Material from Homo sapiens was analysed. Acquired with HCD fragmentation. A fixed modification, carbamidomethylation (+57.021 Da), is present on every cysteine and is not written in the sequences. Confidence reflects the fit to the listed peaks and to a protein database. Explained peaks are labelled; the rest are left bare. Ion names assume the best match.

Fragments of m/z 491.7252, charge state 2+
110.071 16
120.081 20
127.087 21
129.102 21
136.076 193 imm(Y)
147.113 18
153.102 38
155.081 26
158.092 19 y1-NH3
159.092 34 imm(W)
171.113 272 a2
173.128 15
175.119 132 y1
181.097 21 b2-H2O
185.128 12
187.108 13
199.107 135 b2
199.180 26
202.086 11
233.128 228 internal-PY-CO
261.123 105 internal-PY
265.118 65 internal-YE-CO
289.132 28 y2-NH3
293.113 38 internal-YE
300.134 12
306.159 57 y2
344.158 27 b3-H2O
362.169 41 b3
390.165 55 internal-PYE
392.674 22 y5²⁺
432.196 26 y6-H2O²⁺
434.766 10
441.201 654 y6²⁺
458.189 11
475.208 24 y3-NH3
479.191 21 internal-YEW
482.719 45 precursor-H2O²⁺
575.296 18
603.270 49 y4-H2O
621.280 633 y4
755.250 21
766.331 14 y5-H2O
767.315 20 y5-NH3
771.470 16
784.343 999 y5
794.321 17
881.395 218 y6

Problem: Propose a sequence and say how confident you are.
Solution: TPYEWMR, confident, 98%

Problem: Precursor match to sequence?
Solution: Since the calculated m/z is 491.7262, the error works out to -2.0 ppm.

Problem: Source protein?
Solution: Homeobox protein CDX-1 (CDX1, P47902), residues 131 to 137.